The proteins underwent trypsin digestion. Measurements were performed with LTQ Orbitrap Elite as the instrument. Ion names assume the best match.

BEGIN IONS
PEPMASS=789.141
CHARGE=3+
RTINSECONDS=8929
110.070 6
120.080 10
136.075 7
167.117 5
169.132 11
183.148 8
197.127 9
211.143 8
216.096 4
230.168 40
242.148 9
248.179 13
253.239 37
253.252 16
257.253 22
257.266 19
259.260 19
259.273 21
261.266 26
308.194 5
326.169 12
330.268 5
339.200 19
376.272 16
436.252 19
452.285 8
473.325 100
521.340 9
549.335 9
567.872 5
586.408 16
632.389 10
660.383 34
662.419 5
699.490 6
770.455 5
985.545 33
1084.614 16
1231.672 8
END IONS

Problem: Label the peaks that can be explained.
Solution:
120.080  imm. F
216.096  b2
230.168  tag ion
308.194  int. PPL
326.169  int. PVE
339.200  int. PLQ
376.272  y1
436.252  int. PPLQ
452.285  int. PLQL
473.325  y2
549.335  int. PPLQL
567.872  y8++
586.408  y3
632.389  a4
660.383  b4
662.419  int. PPLQLI
699.490  y4
985.545  b7
1084.614  b8
1231.672  b9

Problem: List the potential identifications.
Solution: SQSK(+229.16)PVEVFPPLQLIPK(+229.16)
Assignment confidence: confident, 99%